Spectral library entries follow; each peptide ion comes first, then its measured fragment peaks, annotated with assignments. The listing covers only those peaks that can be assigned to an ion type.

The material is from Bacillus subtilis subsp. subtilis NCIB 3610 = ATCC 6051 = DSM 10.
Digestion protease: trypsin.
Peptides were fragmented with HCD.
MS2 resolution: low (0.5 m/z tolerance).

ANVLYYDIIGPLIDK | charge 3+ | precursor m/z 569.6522
244.05: 13.8 = y_2-H2O
268.13: 20.2 = b_3-NH3
285.18: 44.1 = b_3
293.12: 13.9 = y_5++
375.16: 22.8 = y_3
381.17: 15.2 = b_4-NH3
398.20: 23.9 = b_4
470.20: 12.4 = y_4-H2O
524.19: 53.3 = b_9-H2O++
544.26: 13.0 = b_5-NH3
585.25: 37.3 = y_5
642.33: 100.0 = y_6
643.23: 29.1 = y_6 M+1
724.49: 11.5 = b_6
755.33: 73.3 = y_7
756.21: 18.0 = y_7 M+1
839.20: 20.5 = b_7
Estimated confidence: 99%

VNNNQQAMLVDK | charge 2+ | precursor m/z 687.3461
214.16: 30.5 = b_2
244.13: 17.7 = y_2-H2O
262.15: 100.0 = y_2
310.13: 18.4 = b_3-H2O
311.03: 21.2 = b_3-NH3
328.09: 27.4 = b_3
361.23: 44.9 = y_3
414.25: 9.8 = a_4
425.12: 12.6 = b_4-NH3
442.14: 19.7 = b_4
474.25: 46.4 = y_4
475.27: 19.5 = y_4 M+1
553.21: 10.0 = b_5-NH3
605.21: 29.9 = y_5
676.27: 33.1 = y_6
804.35: 15.6 = y_7
Estimated confidence: 99%

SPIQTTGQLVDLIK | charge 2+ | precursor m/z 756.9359
242.15: 31.2 = y_2-H2O
260.22: 44.9 = y_2
298.23: 70.2 = b_3
373.20: 27.8 = y_3
426.18: 52.3 = b_4
488.26: 53.8 = y_4
499.21: 23.0 = a_5
509.10: 21.2 = b_5-H2O
527.13: 27.2 = b_5
587.32: 31.1 = y_5
611.23: 35.4 = b_6-NH3
885.51: 72.9 = y_8
986.48: 72.2 = y_9
987.56: 25.2 = y_9 M+1
1087.53: 100.0 = y_10
1088.48: 72.0 = y_10 M+1
Estimated confidence: 99%